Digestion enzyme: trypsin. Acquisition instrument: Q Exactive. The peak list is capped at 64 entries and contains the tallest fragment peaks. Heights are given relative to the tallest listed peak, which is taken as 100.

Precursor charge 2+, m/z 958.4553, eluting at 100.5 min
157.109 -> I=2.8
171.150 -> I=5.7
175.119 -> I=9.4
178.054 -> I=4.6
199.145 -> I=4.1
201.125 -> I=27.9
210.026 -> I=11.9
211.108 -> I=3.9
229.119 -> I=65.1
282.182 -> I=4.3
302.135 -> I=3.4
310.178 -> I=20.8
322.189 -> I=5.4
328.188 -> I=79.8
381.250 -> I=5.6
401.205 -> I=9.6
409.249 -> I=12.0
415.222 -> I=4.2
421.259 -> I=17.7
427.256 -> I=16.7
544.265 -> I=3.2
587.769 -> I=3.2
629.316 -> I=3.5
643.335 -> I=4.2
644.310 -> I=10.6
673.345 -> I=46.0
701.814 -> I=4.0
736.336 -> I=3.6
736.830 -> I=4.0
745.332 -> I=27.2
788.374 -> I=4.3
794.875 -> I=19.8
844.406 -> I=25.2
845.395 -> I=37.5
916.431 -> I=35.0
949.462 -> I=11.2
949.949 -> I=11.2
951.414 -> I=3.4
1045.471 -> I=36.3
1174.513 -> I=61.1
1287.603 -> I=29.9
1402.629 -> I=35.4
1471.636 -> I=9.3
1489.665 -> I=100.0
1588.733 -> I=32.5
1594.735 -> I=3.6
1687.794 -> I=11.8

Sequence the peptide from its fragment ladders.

Precursor m/z 958.4553 at 2+ works out to 1914.896 Da neutral mass.

y series from the C-terminal end, starting value H2O + H+ (19.018):
y1 175.119: +156.101 = R
y2 322.189: +147.070 = F
y3 421.259: +99.070 = V
y5 673.345: +252.086 = possibly D + H
y6 788.374: +115.029 = D
y7 845.395: +57.021 = G
y8 916.431: +71.036 = A
y9 1045.471: +129.040 = E
y10 1174.513: +129.042 = E
y11 1287.603: +113.090 = L/I
y12 1402.629: +115.026 = D
y13 1489.665: +87.036 = S
y14 1588.733: +99.068 = V
y15 1687.794: +99.061 = V
Intact peptide (MH+) less the final y ion: 228.11 = possibly D + L/I, or E + V, or M + P

b ions: N-terminus first, starting mass one proton (1.007):
b2 229.119: +228.112 = possibly D + L/I, or E + V, or M + P
b3 328.188: +99.069 = V
b4 427.256: +99.068 = V
b6 629.316: +202.060 = possibly A + M, or D + S
b? 1594.735: +965.419 = a gap, left open
The whole peptide (MH+ - H2O) lies 303.16 above the last b ion, matching possibly F + R

These steps get as far as <gap 228.112>VVSDLEEAGD<gap 252.086>VFR, leaving the gaps open. L is written for L/I.

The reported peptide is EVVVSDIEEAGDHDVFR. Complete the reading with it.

228.112 = EV (calculated 228.111)
252.086 = HD (calculated 252.086)
Calculated mass 1914.896 Da; observed 1914.896 Da.

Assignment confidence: very strong
Labelled peaks:
157.109,y1-H2O
171.150,internal-VV-CO
175.119,y1
199.145,internal-VV
201.125,a2
211.108,b2-H2O
229.119,b2
302.135,internal-VSD
310.178,b3-H2O
322.189,y2
328.188,b3
401.205,internal-VVSD
409.249,b4-H2O
415.222,internal-VSDI
421.259,y3
427.256,b4
587.769,y10²⁺
629.316,b6
644.310,y11²⁺
673.345,y5
701.814,y12²⁺
736.336,y13-H2O²⁺
736.830,y13-NH3²⁺
745.332,y13²⁺
788.374,y6
794.875,y14²⁺
844.406,y15²⁺
845.395,y7
916.431,y8
949.462,prec-H2O²⁺
949.949,prec-NH3²⁺
1045.471,y9
1174.513,y10
1287.603,y11
1402.629,y12
1471.636,y13-H2O
1489.665,y13
1588.733,y14
1594.735,b15
1687.794,y15